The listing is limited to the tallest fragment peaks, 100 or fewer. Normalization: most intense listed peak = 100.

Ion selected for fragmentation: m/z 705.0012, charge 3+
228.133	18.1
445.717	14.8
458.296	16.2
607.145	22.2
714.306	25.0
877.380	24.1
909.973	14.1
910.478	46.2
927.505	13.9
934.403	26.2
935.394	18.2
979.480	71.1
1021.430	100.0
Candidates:
* LLDHDVSQALSGYSMDFSK - strong
PTMs: none; Elemental formula: C92H141N23O32S; Mass error: -0.8 ppm; Explained intensity: 68%; Cleavages seen: 5 of 18; Protein: Zinc finger protein MSN4 (MSN4, P33749); Protein positions: 333-351; Organism: Saccharomyces cerevisiae; Precursor neutral mass: 2111.982 Da; Residues the ladder does not order: L1-A9, S14-K19
Peaks accounted for:
  445.72 b8-H2O++
  714.31 y6
  877.38 y7
  934.40 y8
  935.39 y17-NH3++
  979.48 b9
  1021.43 y9

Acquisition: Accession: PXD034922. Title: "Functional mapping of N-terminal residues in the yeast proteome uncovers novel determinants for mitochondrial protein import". The sample was obtained from Saccharomyces cerevisiae. Sample conditions: strain: BY4741; material: cells; genotype: NAT3-protein A tagged; treatment: bait Nat3p (NatB); extract: IgG affinity purification of translating ribosomes (sel-TRAP). Digestion enzyme: trypsin. MS instrument: Q Exactive | fragmentation: HCD.